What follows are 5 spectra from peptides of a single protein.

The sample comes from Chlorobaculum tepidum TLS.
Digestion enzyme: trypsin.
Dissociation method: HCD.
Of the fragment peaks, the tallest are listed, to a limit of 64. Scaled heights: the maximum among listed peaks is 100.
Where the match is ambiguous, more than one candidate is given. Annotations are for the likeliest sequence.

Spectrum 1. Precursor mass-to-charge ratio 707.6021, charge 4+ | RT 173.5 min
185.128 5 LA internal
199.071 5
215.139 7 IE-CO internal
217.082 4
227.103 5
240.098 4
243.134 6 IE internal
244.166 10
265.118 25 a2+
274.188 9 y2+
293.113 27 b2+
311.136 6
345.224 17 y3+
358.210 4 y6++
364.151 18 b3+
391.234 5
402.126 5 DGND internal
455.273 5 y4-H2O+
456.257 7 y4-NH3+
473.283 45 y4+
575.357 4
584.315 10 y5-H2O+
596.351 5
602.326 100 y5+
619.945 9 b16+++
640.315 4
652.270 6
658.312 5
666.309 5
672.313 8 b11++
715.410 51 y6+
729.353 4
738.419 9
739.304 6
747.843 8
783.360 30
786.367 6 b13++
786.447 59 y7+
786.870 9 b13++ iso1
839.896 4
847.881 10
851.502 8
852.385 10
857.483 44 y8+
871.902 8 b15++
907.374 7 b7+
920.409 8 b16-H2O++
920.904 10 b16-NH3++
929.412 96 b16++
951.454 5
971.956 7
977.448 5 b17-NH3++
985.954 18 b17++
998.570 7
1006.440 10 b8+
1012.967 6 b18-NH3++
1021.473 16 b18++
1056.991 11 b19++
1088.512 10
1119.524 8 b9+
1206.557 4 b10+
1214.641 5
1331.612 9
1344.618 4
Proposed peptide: YEAYGWHVLSHIDGNDLAAIEQAVR, probability 99%
Probably mixed in: EASEFLYALFPK (2+), giving y2+ = 244.166; y3+ = 391.234; y5+ = 575.357; y6+ = 738.419; y7+ = 851.502; y8+ = 998.570; y10+ = 1214.641

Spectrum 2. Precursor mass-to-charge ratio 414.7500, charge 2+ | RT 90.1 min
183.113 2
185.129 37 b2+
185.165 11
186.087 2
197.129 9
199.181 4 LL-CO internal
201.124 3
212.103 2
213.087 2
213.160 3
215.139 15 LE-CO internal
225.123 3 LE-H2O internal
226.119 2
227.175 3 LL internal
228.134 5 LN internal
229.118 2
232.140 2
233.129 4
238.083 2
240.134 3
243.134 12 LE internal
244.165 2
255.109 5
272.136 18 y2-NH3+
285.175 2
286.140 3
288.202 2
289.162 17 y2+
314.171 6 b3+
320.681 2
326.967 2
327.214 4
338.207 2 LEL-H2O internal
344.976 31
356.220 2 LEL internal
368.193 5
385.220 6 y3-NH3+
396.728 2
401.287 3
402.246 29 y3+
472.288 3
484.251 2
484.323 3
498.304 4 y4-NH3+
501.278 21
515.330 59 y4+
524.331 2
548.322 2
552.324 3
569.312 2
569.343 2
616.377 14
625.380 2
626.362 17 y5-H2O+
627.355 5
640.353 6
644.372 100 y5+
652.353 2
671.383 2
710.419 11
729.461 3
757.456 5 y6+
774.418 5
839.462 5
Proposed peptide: ALELLNR, probability 99%

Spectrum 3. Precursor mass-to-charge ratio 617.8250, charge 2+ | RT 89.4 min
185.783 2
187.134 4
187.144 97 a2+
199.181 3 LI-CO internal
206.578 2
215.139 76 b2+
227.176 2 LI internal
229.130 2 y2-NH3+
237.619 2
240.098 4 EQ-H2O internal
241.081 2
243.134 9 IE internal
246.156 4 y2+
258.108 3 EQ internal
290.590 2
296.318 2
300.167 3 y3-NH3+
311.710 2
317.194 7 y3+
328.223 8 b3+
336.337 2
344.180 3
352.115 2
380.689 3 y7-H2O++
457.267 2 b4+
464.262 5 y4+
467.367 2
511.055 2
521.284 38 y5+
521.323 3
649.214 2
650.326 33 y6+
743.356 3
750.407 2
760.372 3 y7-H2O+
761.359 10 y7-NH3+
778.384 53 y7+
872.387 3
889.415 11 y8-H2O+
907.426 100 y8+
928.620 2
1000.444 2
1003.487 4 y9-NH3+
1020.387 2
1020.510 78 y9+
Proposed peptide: TLIEQEGFAAR, probability 99%

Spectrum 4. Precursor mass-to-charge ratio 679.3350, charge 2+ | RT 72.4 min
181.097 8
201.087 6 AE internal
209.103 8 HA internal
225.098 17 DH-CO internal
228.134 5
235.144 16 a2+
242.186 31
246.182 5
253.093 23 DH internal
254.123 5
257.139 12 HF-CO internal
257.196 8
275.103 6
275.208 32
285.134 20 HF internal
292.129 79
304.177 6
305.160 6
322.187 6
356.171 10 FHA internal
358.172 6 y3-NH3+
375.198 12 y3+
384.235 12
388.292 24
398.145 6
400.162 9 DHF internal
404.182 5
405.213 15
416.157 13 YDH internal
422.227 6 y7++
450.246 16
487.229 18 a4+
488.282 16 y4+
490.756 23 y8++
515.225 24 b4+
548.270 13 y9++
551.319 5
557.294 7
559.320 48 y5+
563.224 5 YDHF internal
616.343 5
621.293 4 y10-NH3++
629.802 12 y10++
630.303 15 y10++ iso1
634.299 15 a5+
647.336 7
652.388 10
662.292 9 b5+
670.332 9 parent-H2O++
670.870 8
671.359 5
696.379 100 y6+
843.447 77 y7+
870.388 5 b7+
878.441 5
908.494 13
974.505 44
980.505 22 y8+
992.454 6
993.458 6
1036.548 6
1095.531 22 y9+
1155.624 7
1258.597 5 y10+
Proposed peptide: VYDHFHAIAER, probability 99%
Probably mixed in: LNRPAQVEAGFR (2+), giving b2+ = 228.134; y2+ = 322.187; b3+ = 384.235; y4+ = 450.246; b8+ = 908.494; y9+ = 974.505; b10+ = 1036.548

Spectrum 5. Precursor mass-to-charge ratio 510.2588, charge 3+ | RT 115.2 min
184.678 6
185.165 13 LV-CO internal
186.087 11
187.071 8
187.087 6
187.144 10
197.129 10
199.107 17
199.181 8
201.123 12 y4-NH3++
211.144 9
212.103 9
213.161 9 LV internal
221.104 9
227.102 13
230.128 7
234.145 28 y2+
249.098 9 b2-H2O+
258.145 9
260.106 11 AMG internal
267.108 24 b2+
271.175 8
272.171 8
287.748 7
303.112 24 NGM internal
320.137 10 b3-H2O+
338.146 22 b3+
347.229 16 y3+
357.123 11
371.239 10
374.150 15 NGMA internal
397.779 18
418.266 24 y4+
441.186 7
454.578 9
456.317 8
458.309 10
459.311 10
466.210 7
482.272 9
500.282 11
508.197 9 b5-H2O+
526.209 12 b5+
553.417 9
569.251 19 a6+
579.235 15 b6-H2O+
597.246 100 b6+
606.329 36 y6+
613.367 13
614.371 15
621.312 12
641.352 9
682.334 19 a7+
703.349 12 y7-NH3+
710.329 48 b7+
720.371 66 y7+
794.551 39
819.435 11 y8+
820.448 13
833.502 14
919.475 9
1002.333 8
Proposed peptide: EHAMGALVNGMALSK, probability 99%

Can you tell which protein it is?
Transketolase (tkt, Q8KBB9).

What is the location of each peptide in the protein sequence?
YEAYGWHVLSHIDGNDLAAIEQAVR (226-250), VYDHFHAIAER (312-322), EHAMGALVNGMALSK (428-442), TLIEQEGFAAR (591-601), ALELLNR (681-687).

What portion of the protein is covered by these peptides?
The coverage comes to 69 of 688 residues, or 10%.